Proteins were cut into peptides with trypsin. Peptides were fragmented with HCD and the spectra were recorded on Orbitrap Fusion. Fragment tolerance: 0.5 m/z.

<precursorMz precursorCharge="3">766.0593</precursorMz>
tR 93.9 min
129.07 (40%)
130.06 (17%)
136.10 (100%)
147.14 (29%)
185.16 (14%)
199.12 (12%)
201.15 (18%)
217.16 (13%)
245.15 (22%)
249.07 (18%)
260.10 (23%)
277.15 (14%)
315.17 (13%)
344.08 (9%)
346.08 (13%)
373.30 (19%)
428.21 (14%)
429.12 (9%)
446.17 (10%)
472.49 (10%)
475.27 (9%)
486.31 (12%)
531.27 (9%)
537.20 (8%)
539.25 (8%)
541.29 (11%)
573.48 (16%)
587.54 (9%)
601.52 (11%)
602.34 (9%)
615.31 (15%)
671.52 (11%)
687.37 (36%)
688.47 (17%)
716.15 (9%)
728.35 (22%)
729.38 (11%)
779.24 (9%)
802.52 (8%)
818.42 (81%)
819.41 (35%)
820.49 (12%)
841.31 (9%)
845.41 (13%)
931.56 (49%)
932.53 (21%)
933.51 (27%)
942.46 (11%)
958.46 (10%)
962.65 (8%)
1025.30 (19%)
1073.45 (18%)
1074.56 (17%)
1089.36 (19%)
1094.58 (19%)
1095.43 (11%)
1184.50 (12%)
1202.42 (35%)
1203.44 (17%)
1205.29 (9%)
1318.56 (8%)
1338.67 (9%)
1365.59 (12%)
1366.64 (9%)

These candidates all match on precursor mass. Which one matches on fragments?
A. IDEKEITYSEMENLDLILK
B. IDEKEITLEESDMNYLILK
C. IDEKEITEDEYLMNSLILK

Answer: C
Compare the matched b and y ions: 9 for A, 9 for B and 21 for C.

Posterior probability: 99%
Annotated peaks:
147.14 → y1
260.10 → y2
373.30 → y3
486.31 → y4
573.48 → y5
687.37 → y6
818.42 → y7
931.56 → y8
1094.58 → y9
1338.67 → y11
841.31 → y14^2
615.31 → b5
728.35 → b6
958.46 → b8
1073.45 → b9
537.20 → b9^2
1202.42 → b10
1365.59 → b11
962.65 → b16^2
129.07 → y1-H2O
1184.50 → b10-H2O
201.15 → a2
136.10 → imm Y
688.47 → y6 M+1
729.38 → b6 M+1
819.41 → y7 M+1
932.53 → y8 M+1
1095.43 → y9 M+1
1203.44 → b10 M+1
1366.64 → b11 M+1